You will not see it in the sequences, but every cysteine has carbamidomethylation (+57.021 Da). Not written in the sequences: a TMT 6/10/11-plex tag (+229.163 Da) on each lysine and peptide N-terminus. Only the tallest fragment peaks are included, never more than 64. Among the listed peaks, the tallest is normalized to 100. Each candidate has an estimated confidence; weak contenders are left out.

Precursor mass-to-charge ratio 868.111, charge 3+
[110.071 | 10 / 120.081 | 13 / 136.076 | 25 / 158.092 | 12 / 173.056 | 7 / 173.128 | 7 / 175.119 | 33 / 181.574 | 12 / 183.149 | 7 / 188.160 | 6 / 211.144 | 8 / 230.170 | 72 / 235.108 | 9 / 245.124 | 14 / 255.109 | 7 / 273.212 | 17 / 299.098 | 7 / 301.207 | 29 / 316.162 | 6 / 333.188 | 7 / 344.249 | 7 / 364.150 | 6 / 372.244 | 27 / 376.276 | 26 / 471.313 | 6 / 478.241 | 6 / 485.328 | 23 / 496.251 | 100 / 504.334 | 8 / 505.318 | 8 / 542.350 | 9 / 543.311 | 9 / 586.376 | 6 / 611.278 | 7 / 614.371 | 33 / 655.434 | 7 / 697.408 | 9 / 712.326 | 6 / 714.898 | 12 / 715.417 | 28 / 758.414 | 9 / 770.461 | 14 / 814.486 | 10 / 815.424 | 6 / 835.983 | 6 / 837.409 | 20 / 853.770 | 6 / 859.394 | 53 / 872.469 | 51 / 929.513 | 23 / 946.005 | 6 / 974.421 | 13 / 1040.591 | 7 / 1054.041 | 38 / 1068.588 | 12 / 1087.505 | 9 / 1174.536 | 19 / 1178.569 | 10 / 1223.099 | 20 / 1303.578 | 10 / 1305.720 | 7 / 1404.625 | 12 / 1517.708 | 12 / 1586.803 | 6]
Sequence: AALETVDRLTESLDFTDYASR, very high, 99%
Modified residues: only the fixed ones | Chemical formula: C110[13C]4H181N28[15N]O40 | Calculated mass: 2601.3125 Da | Share of listed intensity explained: 79% | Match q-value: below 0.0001 | Source protein: Serine/threonine-protein kinase mTOR (Mtor, Q9JLN9) | Species: Mus musculus
Marked peaks:
[110.071 | 10 n/a / 120.081 | 13 Imm-F / 136.076 | 25 Imm-Y / 158.092 | 12 y1-NH3 / 173.056 | 7 n/a / 173.128 | 7 n/a / 175.119 | 33 y1 / 181.574 | 12 n/a / 183.149 | 7 n/a / 188.160 | 6 n/a / 211.144 | 8 n/a / 230.170 | 72 intact tag / 235.108 | 9 YA internal / 245.124 | 14 y2-NH3 / 255.109 | 7 n/a / 273.212 | 17 a1 / 299.098 | 7 n/a / 301.207 | 29 b1 / 316.162 | 6 y3-NH3 / 333.188 | 7 y3 / 344.249 | 7 a2 / 364.150 | 6 DFT internal / 372.244 | 27 b2 / 376.276 | 26 n/a / 471.313 | 6 n/a / 478.241 | 6 y4-H2O / 485.328 | 23 b3 / 496.251 | 100 y4 / 504.334 | 8 n/a / 505.318 | 8 n/a / 542.350 | 9 n/a / 543.311 | 9 b8++ / 586.376 | 6 a4 / 611.278 | 7 y5 / 614.371 | 33 b4 / 655.434 | 7 n/a / 697.408 | 9 b5-H2O / 712.326 | 6 y6 / 714.898 | 12 b11++ / 715.417 | 28 b5 / 758.414 | 9 b12++ / 770.461 | 14 n/a / 814.486 | 10 b6 / 815.424 | 6 n/a / 835.983 | 6 n/a / 837.409 | 20 y14++ / 853.770 | 6 n/a / 859.394 | 53 y7 / 872.469 | 51 b14++ / 929.513 | 23 b7 / 946.005 | 6 b15++ / 974.421 | 13 y8 / 1040.591 | 7 n/a / 1054.041 | 38 b17++ / 1068.588 | 12 b8-NH3 / 1087.505 | 9 y9 / 1174.536 | 19 y10 / 1178.569 | 10 n/a / 1223.099 | 20 n/a / 1303.578 | 10 y11 / 1305.720 | 7 n/a / 1404.625 | 12 y12 / 1517.708 | 12 y13 / 1586.803 | 6 n/a]

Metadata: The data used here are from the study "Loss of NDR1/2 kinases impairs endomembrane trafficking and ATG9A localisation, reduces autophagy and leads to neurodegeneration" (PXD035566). Source species: Mus musculus. Experimental condition: strain: C57BL/6J background; material: hippocampus; time: postnatal day 20; extract: total proteome (phospho-enrichment flow-through), high-pH reversed-phase fraction; tmt mix: 5 control and 5 Ndr1/2 double knockout hippocampi; fraction: high-pH fraction 4. enzyme=trypsin. Instrument: Orbitrap Eclipse; fragmentation: HCD.